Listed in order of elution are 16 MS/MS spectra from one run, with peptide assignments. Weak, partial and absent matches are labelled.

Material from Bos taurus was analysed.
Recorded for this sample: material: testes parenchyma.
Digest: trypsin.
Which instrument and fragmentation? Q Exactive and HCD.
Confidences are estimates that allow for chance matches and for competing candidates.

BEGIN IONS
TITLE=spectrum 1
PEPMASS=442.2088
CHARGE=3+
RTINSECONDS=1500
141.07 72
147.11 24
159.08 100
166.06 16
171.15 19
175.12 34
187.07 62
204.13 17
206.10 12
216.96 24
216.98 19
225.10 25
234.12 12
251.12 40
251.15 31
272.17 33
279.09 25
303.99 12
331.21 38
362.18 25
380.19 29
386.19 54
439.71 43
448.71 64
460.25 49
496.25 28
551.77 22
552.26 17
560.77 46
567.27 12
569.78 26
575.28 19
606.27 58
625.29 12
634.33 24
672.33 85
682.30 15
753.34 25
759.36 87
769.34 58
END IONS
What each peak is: a2+ at 159.08, y1+ at 175.12, b2+ at 187.07, int HS at 225.10, int LH at 251.15, y3+ at 331.21, int ELH-H2O at 362.18, int ELH at 380.19, y8-H2O++ at 439.71, y8++ at 448.71, y4+ at 460.25, y9-H2O++ at 496.25, y10-H2O++ at 560.77, y10++ at 569.78, y5+ at 575.28, y11-H2O++ at 625.29, y6+ at 672.33, y7+ at 759.36
Leading candidate: GEELHSPDEGVR (99%)
Modifications: none; Bonds covered: 8 of 11; Order not fixed by the main ion series: G1-E2, E3-L4, G10-V11

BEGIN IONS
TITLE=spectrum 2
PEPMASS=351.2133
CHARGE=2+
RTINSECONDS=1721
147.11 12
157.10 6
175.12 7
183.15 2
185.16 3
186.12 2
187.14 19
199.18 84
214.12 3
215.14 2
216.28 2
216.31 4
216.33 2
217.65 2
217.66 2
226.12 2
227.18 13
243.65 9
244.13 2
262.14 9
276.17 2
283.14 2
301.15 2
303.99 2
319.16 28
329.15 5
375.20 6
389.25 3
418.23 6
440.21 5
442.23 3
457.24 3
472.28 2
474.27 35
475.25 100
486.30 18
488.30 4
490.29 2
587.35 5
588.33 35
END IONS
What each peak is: y1+ at 147.11, int GV at 157.10, a2+ at 199.18, int GVG at 214.12, b2+ at 227.18, y2-H2O+ at 244.13, y2+ at 262.14, y3-H2O+ at 301.15, y3+ at 319.16, int GVGD at 329.15, y4+ at 418.23, y5-H2O+ at 457.24, y5+ at 475.25, y6+ at 588.33
Leading candidate: IIGVGDK (99%)
Modifications: none; Bonds covered: 6 of 6; Order not fixed by the main ion series: none

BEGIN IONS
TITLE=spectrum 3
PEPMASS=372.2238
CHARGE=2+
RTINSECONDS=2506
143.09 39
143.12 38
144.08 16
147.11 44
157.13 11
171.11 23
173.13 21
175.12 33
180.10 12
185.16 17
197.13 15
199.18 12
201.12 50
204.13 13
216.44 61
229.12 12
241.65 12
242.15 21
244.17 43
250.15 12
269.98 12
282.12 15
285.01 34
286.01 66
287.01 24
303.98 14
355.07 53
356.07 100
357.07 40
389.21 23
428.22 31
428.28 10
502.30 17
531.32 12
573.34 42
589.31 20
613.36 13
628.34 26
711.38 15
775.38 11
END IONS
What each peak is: a2+ at 143.12, b2+ at 171.11, y1+ at 175.12, b3+ at 242.15, y3+ at 389.21, y4+ at 502.30, y5+ at 573.34
Leading candidate: GLALVDR (90%)
Modifications: none; Bonds covered: 4 of 6; Order not fixed by the main ion series: G1-L2, V5-D6

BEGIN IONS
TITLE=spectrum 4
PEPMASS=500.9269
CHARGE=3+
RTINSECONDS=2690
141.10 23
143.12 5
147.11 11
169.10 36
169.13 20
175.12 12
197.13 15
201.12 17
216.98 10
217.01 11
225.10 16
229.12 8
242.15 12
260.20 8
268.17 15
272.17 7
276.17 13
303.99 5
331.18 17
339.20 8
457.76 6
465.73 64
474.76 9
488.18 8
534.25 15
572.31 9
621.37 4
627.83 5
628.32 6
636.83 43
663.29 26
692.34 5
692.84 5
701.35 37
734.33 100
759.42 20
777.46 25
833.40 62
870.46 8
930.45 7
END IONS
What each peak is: y1+ at 175.12, a2+ at 201.12, b2+ at 229.12, y9++ at 572.31, y10-H2O++ at 627.83, y10-NH3++ at 628.32, y10++ at 636.83, y11-H2O++ at 692.34, y11-NH3++ at 692.84, y11++ at 701.35
Leading candidate: VEELERELAQER (90%)
Modifications: none; Bonds covered: 4 of 11; Order not fixed by the main ion series: L4-E11

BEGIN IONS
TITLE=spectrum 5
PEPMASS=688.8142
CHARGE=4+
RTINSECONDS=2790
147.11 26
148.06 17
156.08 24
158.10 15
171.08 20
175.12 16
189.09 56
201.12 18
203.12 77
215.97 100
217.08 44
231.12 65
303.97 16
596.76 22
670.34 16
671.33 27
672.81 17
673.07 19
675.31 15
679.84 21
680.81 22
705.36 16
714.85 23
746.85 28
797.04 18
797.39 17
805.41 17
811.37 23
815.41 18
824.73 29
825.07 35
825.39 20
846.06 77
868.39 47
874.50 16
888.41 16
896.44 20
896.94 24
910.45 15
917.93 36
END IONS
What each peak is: y1+ at 147.11, a2+ at 189.09, b2+ at 217.08, y13++ at 714.85, y21+++ at 797.04, y22+++ at 846.06, y8+ at 874.50, y16++ at 896.44, y16++ isotope at 896.94
Leading candidate: SEM(+15.99)EM(+15.99)AHLYSLC(+57.02)DAAHAQTEVAKK (90%)
Modifications: oxidation on M3, oxidation on M5 and carbamidomethylation on C12; Bonds covered: 6 of 23; Order not fixed by the main ion series: S1-E2, E4-L8, Y9-L11, C12-H16, A17-K23

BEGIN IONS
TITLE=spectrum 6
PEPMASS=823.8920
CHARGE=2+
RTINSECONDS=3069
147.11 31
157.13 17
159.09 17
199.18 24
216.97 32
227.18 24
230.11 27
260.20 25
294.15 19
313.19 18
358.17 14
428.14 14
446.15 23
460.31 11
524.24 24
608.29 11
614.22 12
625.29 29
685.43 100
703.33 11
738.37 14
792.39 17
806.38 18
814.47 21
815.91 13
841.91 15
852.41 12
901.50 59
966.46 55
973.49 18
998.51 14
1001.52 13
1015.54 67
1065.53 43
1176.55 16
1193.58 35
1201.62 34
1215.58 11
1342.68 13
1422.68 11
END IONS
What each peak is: y1+ at 147.11, imm(W) at 159.09, int QT at 230.11, y2+ at 260.20, b5-H2O+ at 428.14, b5+ at 446.15, y4+ at 460.31, b6-H2O+ at 614.22, y6+ at 685.43, y7+ at 814.47, y8+ at 901.50, y9-NH3+ at 998.51, y9+ at 1015.54, y10+ at 1201.62
Leading candidate: ADDGSWNSEPQTVIK (90%)
Modifications: none; Bonds covered: 8 of 14; Order not fixed by the main ion series: A1-S5, P10-Q11, T12-V13

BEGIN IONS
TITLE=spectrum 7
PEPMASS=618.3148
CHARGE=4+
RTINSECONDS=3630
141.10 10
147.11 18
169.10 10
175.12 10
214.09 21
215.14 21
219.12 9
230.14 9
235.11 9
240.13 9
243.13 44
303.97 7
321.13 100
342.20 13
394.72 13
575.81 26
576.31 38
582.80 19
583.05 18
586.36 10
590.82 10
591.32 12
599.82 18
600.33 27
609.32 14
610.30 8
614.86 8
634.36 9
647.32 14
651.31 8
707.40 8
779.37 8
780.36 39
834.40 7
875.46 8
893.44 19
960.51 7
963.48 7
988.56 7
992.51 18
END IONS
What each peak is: y1+ at 175.12, b3+ at 240.13, y21++++ at 582.80, y21++++ isotope at 583.05, y5+ at 647.32, y17++ at 963.48
Leading candidate: AAPAAYDASDTHLQILGKPVM(+15.99)ER (60%)
Likely also present: IEVIEIM(+15.99)TDR/2 at m/z 617.82, with b2+ at 243.13, b3+ at 342.20, y5+ at 651.31, y6+ at 780.36, y7+ at 893.44, y8+ at 992.51

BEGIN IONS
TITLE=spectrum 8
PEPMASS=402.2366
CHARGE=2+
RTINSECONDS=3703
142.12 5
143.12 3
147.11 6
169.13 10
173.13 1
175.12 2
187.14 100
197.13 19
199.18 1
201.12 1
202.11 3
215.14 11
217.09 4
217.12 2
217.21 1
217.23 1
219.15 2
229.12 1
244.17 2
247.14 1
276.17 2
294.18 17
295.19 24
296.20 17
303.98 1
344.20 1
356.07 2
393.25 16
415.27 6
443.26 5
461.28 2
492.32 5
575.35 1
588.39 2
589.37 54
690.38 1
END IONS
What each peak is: y1+ at 147.11, a2+ at 201.12, b2+ at 229.12, y2+ at 244.17, y5+ at 575.35, y6+ at 690.38
Leading candidate: LDIFAPK (90%)
Modifications: none; Bonds covered: 4 of 6; Order not fixed by the main ion series: I3-A5

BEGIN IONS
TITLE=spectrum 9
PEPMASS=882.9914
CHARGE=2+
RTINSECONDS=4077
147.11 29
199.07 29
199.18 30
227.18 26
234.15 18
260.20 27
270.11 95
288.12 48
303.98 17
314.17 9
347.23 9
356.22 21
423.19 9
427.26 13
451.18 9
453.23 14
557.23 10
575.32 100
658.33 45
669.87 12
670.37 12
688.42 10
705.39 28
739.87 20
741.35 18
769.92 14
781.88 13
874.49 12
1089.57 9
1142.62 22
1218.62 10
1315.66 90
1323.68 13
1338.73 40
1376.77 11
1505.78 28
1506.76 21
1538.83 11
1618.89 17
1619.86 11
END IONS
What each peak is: y1+ at 147.11, a2+ at 199.18, b2+ at 227.18, y2+ at 260.20, int IEA at 314.17, b3+ at 356.22, b4+ at 427.26, y11++ at 669.87, y11++ isotope at 670.37, y12++ at 705.39, y13++ at 769.92, precursor-NH3++ at 874.49, y9+ at 1142.62, y11+ at 1338.73, b12+ at 1376.77, b13+ at 1505.78, y13+ at 1538.83, b14+ at 1618.89
Leading candidate: IIEAPVPEREIEEIK (99%)
Modifications: none; Bonds covered: 7 of 14; Order not fixed by the main ion series: P5-V6, P7-E12
Likely also present: DTAYPETNDAIPMISK/2 at m/z 883.42, with y2+ at 234.15, b3+ at 288.12, y3+ at 347.23, b4+ at 451.18, y5+ at 575.32, y10+ at 1089.57, y12+ at 1315.66

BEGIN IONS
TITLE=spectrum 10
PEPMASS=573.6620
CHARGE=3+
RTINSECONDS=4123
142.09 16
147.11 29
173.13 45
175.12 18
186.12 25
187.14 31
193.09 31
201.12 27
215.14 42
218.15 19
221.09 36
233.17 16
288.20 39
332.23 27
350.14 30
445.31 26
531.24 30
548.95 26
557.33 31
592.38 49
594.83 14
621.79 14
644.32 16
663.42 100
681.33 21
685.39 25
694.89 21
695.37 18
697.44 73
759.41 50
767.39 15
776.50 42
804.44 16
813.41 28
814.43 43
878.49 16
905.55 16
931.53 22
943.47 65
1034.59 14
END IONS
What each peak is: y1+ at 175.12, b6+ at 663.42, b13++ at 694.89, b7+ at 776.50, y7+ at 814.43, b8+ at 905.55, y8+ at 943.47
Leading candidate: RPLPAKIEDAEAPRR (90%)
Modifications: none; Bonds covered: 5 of 14; Order not fixed by the main ion series: R1-K6, D9-P13

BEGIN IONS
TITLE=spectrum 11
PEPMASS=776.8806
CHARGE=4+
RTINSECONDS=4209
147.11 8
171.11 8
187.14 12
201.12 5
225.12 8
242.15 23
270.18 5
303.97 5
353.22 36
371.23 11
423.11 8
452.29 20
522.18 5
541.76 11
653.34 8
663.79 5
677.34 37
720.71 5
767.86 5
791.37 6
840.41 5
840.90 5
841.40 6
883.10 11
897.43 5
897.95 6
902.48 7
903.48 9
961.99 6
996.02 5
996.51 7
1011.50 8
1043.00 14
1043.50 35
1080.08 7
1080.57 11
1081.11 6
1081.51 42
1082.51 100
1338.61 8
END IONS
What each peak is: y1+ at 147.11, b2-NH3+ at 225.12, b2+ at 242.15, y7+ at 840.41, y24+++ at 883.10, y16++ at 903.48, y18++ at 996.02, y18++ isotope at 996.51, y20++ at 1080.08
Leading candidate: LQESPEDM(+15.99)PAGQTPHTVVLFAHNDLVDK (90%)
Modifications: oxidation on M8; Bonds covered: 7 of 27; Order not fixed by the main ion series: L1-Q2, E3-S4, P5-M8, P9-A10, G11-Q12, T13-A21, H22-D27

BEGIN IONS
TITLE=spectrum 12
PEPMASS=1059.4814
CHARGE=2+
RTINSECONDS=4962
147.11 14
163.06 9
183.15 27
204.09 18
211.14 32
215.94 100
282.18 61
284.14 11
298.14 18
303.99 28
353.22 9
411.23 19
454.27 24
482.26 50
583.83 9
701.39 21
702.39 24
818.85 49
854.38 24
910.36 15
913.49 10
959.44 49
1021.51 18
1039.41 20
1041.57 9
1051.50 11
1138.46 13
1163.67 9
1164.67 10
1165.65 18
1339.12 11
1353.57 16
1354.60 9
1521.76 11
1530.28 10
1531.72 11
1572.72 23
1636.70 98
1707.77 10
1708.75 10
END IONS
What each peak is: y1+ at 147.11, int PL-CO at 183.15, int PL at 211.14, int PLA at 282.18, int PW at 284.14, b3+ at 298.14, b4+ at 411.23, a5+ at 454.27, b5+ at 482.26, y13++ at 818.85, y14++ at 854.38, y7+ at 910.36, y16++ at 959.44, y8+ at 1039.41, y9+ at 1138.46, y11+ at 1353.57, y13+ at 1636.70
Leading candidate: AEPLAPWSQVEGM(+15.99)EDWEK (99%)
Modifications: oxidation on M13; Bonds covered: 9 of 17; Order not fixed by the main ion series: A1-E2, P6-W7, S8-Q9, G12-E17

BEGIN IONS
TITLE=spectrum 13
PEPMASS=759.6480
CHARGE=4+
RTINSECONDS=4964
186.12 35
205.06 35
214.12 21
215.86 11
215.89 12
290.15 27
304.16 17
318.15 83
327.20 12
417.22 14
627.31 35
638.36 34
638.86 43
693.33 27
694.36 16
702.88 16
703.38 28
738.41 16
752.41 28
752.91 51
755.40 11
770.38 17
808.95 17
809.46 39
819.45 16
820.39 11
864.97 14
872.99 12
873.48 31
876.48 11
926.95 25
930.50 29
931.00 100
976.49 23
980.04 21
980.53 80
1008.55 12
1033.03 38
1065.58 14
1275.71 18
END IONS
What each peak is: precursor-NH3++++ at 755.40, b8+ at 770.38, y16++ at 819.45, b19-NH3++ at 926.95, b20-NH3++ at 976.49
Leading candidate: RLEAADGGLDSAELATELGVEHQTVVGAVK (60%)

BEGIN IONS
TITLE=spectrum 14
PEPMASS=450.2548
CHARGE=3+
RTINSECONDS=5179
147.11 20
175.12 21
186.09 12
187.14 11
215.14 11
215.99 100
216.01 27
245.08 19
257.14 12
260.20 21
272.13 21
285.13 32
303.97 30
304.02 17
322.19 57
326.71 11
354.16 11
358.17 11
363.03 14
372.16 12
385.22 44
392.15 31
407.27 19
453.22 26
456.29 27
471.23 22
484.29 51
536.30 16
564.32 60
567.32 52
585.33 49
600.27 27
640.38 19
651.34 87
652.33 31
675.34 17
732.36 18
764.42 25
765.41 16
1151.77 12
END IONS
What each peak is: y1+ at 147.11, y2+ at 260.20, b2+ at 272.13, b3+ at 385.22, int DEF at 392.15, y3+ at 407.27, a4+ at 456.29, b4+ at 484.29, y4+ at 536.30, b5-H2O+ at 567.32, b5+ at 585.33, y5+ at 651.34, y6+ at 764.42
Leading candidate: DRLVTLDEFLK (99%)
Modifications: none; Bonds covered: 9 of 10; Order not fixed by the main ion series: D1-R2

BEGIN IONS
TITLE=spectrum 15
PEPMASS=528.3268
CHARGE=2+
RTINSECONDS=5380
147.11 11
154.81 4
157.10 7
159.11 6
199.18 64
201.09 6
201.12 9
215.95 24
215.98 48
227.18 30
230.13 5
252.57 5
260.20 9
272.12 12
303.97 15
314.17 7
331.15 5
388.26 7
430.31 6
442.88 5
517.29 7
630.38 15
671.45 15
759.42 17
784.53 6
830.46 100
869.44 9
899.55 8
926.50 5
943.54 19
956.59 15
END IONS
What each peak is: y1+ at 147.11, b2+ at 157.10, y2+ at 260.20, b3+ at 272.12, y4+ at 430.31, y6+ at 671.45, y7+ at 784.53, y8+ at 899.55, y9+ at 956.59
Leading candidate: VGDLLQAVLK (99%)
Modifications: none; Bonds covered: 7 of 9; Order not fixed by the main ion series: L5-Q6, A7-V8

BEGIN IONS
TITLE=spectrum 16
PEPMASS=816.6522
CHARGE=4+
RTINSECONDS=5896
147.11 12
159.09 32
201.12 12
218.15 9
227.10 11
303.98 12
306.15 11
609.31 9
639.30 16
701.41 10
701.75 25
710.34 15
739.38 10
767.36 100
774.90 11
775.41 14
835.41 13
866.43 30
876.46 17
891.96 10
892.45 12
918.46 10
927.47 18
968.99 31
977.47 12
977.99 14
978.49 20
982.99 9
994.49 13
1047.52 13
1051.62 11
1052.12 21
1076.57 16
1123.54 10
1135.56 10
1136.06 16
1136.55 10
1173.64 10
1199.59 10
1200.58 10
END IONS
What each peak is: y1+ at 147.11, imm(W) at 159.09, y2-NH3+ at 201.12, y2+ at 218.15, b3+ at 306.15, y5+ at 639.30, y6+ at 710.34, y7+ at 767.36, b16++ at 835.41, y8+ at 866.43, b17++ at 891.96, b18-H2O++ at 918.46, b18++ at 927.47, b19-H2O++ at 968.99, y9-NH3+ at 977.47, b19++ at 977.99, b19++ isotope at 978.49, y9+ at 994.49, y10+ at 1123.54, b21++ at 1135.56, b21++ isotope at 1136.06, b22++ at 1199.59
Leading candidate: TGFPLSGAHFTPTHAFLATWEQVGAYEEAK (90%)
Modifications: none; Bonds covered: 13 of 29; Order not fixed by the main ion series: T1-F3, P4-F16, Y26-E28